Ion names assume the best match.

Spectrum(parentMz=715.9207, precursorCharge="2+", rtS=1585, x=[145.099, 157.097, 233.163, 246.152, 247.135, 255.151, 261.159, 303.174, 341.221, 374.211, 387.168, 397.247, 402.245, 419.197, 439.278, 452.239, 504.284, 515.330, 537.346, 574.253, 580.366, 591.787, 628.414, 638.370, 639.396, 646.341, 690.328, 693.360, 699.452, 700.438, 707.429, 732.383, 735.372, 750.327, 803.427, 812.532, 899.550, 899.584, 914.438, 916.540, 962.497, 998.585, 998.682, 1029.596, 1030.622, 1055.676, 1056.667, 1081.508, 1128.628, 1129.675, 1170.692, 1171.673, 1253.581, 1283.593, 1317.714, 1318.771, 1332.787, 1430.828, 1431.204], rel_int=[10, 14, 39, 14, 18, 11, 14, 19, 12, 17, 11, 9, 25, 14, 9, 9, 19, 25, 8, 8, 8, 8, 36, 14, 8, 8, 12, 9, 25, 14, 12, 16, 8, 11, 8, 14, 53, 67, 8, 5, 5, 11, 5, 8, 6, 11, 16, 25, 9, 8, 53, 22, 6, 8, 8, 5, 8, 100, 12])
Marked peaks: 233.163 (a(2)+), 246.152 (y(2)+), 261.159 (b(2)+), 303.174 (y(3)+), 402.245 (y(4)+), 515.330 (y(5)+), 628.414 (y(6)+), 699.452 (y(7)+), 732.383 (b(7)+), 803.427 (b(8)+), 812.532 (y(8)+), 899.550 (y(9)+), 1029.596 (b(10)+), 1055.676 (y(11)+), 1170.692 (y(12)+), 1430.828 (p+)
Peptide candidates:
1) IFDGVSLALLVGAR (confident, 99%)
Mods: none
Chemical formula: C66H111N17O18
Calculated monoisotopic mass: 1429.8293 Da
Matched intensity: 47%
Observed mass: 1429.827 Da
Order not shown by the fragments: I1-F2, G4-V5, A13-R14

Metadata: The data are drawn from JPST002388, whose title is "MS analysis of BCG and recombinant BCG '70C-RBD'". Sauton medium cultures; culture filtrate and cell lysate separated by SDS-PAGE; 40 and 60 kDa bands excised, reduced, alkylated, in-gel trypsin digestion; nanoLC on TripleTOF 5600+ in data-dependent mode. Sample conditions: organism: Mycobacterium bovis BCG; medium: Sauton medium; extract: SDS-PAGE gel band, in-gel trypsin digest. Proteins were subjected to digestion with trypsin. Tandem mass spectra were obtained on TripleTOF 5600.